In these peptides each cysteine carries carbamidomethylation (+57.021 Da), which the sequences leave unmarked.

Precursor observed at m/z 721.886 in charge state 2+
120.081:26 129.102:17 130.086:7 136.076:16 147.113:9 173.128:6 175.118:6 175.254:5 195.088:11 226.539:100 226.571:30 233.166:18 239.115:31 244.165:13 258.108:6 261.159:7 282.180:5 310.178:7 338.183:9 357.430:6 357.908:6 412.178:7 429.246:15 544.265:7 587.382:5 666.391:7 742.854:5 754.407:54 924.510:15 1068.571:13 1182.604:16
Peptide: IFNGSGLPIDQGPK
P(correct): 99%
Close rivals: none found
Chemical formula: C65H103N17O20; Monoisotopic mass: 1441.7565 Da; Intensity explained: 45%; Bond coverage: 8 of 13; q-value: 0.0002; Residues whose order the peaks leave open: I1-F2, G4-S5, G6-L7, P8-I9, Q11-G12
Matched peaks:
120.081: immonium F
129.102: y1-H2O
130.086: y1-NH3
147.113: y1
233.166: a2
244.165: y2
261.159: b2
429.246: y4
544.265: y5
754.407: y7
924.510: y9
1068.571: y11
1182.604: y12

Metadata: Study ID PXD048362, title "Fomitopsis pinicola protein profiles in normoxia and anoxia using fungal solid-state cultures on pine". The sample analysed here came from Fomitopsis pinicola. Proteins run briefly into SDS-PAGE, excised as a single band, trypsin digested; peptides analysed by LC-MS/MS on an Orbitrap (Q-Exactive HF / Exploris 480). Proteolysis: trypsin. Source instrument: Orbitrap Exploris 480.